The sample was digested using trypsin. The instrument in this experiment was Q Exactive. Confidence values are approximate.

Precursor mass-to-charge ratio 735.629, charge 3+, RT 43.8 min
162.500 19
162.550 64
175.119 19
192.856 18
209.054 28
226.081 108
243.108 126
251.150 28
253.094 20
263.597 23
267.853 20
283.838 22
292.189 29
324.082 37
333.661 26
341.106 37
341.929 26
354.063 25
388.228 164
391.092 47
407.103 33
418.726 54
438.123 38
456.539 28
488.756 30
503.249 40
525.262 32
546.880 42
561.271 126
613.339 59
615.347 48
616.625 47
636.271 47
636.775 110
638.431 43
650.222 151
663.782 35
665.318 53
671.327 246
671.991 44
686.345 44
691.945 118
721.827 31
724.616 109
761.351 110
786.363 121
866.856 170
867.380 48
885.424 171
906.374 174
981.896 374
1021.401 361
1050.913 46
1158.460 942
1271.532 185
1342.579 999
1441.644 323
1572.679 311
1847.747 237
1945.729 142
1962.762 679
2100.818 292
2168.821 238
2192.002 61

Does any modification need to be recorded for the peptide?
Yes, namely carbamidomethylation on C5 and carbamidomethylation on C12.

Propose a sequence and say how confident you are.
1) NQDDC[Carbamidomethyl]MVALHDC[Carbamidomethyl]NEDVNR | very high, 99%

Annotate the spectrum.
175.119 is y(1), 388.228 is y(3), 503.249 is y(4), 906.374 is y(7), 1021.401 is y(8), 1158.460 is y(9), 1271.532 is y(10), 636.271 is y(10)^2, 1342.579 is y(11), 1441.644 is y(12), 1572.679 is y(13), 866.856 is y(14)^2, 1847.747 is y(15), 1962.762 is y(16), 981.896 is y(16)^2, 243.108 is b(2), 1945.729 is y(16)-NH3, 226.081 is b(2)-NH3, 341.106 is b(3)-NH3, 251.150 is int LH, 253.094 is int HD, 391.092 is int DDC[Carbamidomethyl], 407.103 is int DC[Carbamidomethyl]M

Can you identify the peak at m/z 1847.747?
The ion observed at m/z 1847.747 is y(15). It represents the last 15 residues (DCMVALHDCNEDVNR), charge 1+.

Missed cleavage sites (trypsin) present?
Missed cleavages: none.